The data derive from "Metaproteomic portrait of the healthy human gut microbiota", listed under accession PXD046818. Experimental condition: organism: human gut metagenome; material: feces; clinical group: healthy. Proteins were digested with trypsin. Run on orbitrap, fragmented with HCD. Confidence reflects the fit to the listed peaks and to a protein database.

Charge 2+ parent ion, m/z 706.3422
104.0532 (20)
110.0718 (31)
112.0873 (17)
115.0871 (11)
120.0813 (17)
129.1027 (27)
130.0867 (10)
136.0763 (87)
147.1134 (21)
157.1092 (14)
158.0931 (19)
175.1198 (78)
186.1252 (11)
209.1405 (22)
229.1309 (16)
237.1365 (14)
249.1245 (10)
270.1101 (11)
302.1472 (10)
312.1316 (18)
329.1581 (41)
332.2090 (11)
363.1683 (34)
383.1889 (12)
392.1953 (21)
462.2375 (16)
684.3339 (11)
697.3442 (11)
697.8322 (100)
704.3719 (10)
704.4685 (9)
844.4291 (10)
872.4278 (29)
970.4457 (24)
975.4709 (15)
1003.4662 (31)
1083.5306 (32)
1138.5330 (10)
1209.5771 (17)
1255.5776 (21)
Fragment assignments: 175.1198 [y1 +R], 970.4457 [y9], 1083.5306 [y10 +I], 1255.5776 [y12 +GD], 329.1581 [b3 +RGD], 872.4278 [b9], 1003.4662 [b10 +M], 157.1092 [y1-H2O], 158.0931 [y1-NH3], 229.1309 [y2-NH3], 392.1953 [y3-NH3], 312.1316 [b3-NH3], 844.4291 [a9], 975.4709 [a10], 697.3442 [prec-H2O²⁺], 697.8322 [prec-NH3²⁺], 104.0532 [M immonium], 112.0873 [R-NH3 immonium], 136.0763 [Y immonium]
Putative peptide: RGDIGNTSAMYAR, probability 99%
Formula: C57H94N20O20S
Theoretical neutral mass: 1410.6674 Da
Mass error: +1.7 ppm
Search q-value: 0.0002
Observed mass: 1410.670 Da